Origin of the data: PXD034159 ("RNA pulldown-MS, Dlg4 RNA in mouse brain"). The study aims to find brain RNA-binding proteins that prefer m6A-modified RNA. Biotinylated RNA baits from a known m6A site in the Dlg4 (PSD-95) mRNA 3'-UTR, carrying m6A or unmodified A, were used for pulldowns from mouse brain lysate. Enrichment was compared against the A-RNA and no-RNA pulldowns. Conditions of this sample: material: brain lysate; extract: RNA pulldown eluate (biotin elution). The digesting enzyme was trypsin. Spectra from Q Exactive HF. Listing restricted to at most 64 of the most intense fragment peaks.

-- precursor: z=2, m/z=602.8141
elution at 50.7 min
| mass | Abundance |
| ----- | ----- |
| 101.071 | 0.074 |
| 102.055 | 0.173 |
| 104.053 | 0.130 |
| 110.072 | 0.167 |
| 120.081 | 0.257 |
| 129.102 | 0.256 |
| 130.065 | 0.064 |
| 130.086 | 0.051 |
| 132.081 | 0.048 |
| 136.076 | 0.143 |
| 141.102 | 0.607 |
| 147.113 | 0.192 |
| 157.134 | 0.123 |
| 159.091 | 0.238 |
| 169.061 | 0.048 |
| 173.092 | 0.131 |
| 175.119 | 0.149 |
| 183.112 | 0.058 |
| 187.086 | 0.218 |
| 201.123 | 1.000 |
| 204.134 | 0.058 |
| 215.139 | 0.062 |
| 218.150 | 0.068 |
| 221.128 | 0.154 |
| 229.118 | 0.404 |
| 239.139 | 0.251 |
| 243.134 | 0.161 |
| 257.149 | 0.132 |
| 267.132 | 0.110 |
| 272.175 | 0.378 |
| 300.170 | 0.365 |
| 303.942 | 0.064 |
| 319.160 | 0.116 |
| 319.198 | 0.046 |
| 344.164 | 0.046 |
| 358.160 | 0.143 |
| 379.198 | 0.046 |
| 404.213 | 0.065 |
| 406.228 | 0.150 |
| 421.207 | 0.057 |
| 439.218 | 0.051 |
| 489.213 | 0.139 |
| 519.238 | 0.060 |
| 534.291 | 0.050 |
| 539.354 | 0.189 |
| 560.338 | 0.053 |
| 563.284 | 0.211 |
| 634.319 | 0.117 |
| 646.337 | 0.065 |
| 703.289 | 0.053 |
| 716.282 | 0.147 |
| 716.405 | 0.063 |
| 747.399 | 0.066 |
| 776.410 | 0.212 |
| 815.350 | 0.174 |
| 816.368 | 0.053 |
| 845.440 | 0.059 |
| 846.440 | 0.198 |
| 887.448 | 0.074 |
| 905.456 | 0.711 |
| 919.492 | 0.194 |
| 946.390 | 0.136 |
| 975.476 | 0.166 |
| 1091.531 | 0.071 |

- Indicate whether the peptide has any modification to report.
  The answer is no.

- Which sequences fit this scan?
  LWEELQSTAK
Estimated confidence: firm

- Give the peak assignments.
  147.11 -> y1; 218.15 -> y2; 319.20 -> y3; 406.23 -> y4; 534.29 -> y5; 776.41 -> y7; 905.46 -> y8; 1091.53 -> y9; 300.17 -> b2; 129.10 -> y1-H2O; 130.09 -> y1-NH3; 201.12 -> y2-NH3; 887.45 -> y8-H2O; 272.18 -> a2; 101.07 -> imm. Q; 102.06 -> imm. E; 159.09 -> imm. W